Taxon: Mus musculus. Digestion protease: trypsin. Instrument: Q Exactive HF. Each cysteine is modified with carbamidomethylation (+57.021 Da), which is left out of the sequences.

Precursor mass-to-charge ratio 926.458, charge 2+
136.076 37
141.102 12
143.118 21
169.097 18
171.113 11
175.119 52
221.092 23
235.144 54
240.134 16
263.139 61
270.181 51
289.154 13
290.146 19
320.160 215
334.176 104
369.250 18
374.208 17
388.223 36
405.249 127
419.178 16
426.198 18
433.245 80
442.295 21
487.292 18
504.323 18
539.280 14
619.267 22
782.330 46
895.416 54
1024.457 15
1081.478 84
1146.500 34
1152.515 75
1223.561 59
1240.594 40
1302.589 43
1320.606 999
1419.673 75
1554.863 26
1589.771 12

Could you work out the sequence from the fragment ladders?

Given a precursor m/z of 926.458 and a charge of 2+, the neutral mass equals 1850.901 Da.

Beginning at water plus a proton (19.018), read the y ions from the C-terminus:
y1 175.119: +156.101 = R
y2 290.146: +115.027 = D
y 619.267: +329.121 = an unresolved gap
y 782.330: +163.063 = Y
y 895.416: +113.086 = L/I
y 1024.457: +129.041 = E
y 1081.478: +57.021 = G
y 1152.515: +71.037 = A
y 1223.561: +71.046 = A
y 1320.606: +97.045 = P
y 1419.673: +99.067 = V
y 1589.771: +170.098 = a gap that fits A + V, or G + L/I (order open)
Step from the last y ion to MH+: 262.14 = a gap that fits V + Y (order open)

b series, reading in from the N-terminus, initial value a proton (1.007):
b2 263.139: +262.132 = a gap that fits V + Y (order open)
b3 320.160: +57.021 = G
b4 433.245: +113.085 = L/I

Together the steps give (262.132 Da)GLVPAAGELY(329.121 Da)DR, with each open stretch written as its mass. Any L could be I.

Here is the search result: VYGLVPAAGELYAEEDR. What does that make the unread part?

VY accounts for the 262.132 gap (calc. 262.132).
AEE accounts for the 329.121 gap (calc. 329.122).
Its calculated mass is 1850.905 Da, and the precursor gives 1850.901.

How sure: 0.99
What each peak is: y12+ (1320.606), b3+ (320.160), a4+ (405.249), internal YGL (334.176), y9+ (1081.478), b4+ (433.245), y13+ (1419.673), y10+ (1152.515), b2+ (263.139), y11+ (1223.561), a2+ (235.144), y7+ (895.416), y1+ (175.119), internal GLV (270.181), y6+ (782.330), y12-H2O+ (1302.589), Y immonium (136.076), internal YG (221.092), y5+ (619.267), internal GL-CO (143.118), y2+ (290.146), internal PAAGE (426.198), internal PA (169.097), internal PAA (240.134), y8+ (1024.457), internal PAAGEL (539.280), y15+ (1589.771), internal PA-CO (141.102), internal GL (171.113)